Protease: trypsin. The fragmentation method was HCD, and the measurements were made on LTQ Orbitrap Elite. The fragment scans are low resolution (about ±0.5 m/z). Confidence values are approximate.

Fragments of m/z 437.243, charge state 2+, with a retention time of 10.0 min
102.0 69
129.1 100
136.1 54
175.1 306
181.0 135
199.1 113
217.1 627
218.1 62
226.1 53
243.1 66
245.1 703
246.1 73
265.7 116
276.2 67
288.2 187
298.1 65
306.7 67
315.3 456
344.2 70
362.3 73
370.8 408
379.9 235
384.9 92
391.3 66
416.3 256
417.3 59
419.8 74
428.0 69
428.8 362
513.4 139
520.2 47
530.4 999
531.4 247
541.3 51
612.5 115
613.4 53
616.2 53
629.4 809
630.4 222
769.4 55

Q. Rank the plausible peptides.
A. {"DEVNKIR": "99%"}

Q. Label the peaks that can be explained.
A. y1 +R (175.1) | y2 +I (288.2) | y3 +K (416.3) | y4 +N (530.4) | y4++ (265.7) | y5 +V (629.4) | y5++ (315.3) | y6++ +E (379.9) | b2 +DE (245.1) | b3 +V (344.2) | y4-NH3 (513.4) | y5-NH3 (612.5) | y6-H2O++ (370.8) | a2 (217.1) | y3 13C (417.3) | y4 13C (531.4) | y5-NH3 13C (613.4) | y5 13C (630.4)